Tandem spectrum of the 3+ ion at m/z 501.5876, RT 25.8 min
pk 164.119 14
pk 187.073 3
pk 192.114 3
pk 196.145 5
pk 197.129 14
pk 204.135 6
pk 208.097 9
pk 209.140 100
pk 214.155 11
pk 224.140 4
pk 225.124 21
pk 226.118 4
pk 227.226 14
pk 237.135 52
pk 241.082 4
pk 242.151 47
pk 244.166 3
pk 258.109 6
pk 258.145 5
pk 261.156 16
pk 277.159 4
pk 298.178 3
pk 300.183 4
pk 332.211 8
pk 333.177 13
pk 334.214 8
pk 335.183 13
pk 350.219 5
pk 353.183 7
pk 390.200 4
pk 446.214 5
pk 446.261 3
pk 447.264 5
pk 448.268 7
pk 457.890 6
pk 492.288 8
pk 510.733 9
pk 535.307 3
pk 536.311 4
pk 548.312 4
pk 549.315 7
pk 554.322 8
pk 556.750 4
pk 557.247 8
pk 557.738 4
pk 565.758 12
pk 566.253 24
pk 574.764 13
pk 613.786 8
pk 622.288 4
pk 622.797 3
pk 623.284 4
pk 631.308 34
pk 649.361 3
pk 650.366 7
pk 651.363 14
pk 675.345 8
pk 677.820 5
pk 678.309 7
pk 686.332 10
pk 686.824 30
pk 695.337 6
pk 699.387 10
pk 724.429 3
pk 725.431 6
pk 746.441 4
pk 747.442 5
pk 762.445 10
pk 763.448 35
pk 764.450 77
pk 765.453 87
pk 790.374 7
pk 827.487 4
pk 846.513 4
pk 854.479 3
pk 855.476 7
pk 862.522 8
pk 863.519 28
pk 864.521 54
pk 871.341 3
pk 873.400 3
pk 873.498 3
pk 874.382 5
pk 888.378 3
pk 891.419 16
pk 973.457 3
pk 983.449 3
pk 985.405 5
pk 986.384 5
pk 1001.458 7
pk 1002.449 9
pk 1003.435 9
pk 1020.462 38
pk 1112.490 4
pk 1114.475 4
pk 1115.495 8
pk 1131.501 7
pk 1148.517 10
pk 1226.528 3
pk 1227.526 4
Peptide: LQLQETDREENK (99%)
Mods: none
Elemental formula: C61H103N19O25
Precursor mass error: +2.5 ppm
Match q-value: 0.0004
Protein match: DNA topoisomerase I, mitochondrial isoform X1 (top1mt, A0AC58IQ20)
Neutral mass: 1501.741 Da
Explained peaks: 214.155 a2 | 224.140 b2-H2O | 225.124 b2-NH3 | 242.151 b2 | 261.156 y2 | 390.200 y3 | 446.214 y7²⁺ | 510.733 y8²⁺ | 565.758 y9-H2O²⁺ | 566.253 y9-NH3²⁺ | 574.764 y9²⁺ | 622.797 y10-NH3²⁺ | 631.308 y10²⁺ | 675.345 y5 | 686.332 y11-H2O²⁺ | 686.824 y11-NH3²⁺ | 695.337 y11²⁺ | 790.374 y6 | 891.419 y7 | 1002.449 y8-H2O | 1003.435 y8-NH3 | 1020.462 y8 | 1131.501 y9-NH3 | 1148.517 y9

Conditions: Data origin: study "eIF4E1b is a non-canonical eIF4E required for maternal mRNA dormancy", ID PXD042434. Sampled organism(s): Danio rerio. Enzymatic digestion was performed using trypsin. Dissociation method: HCD.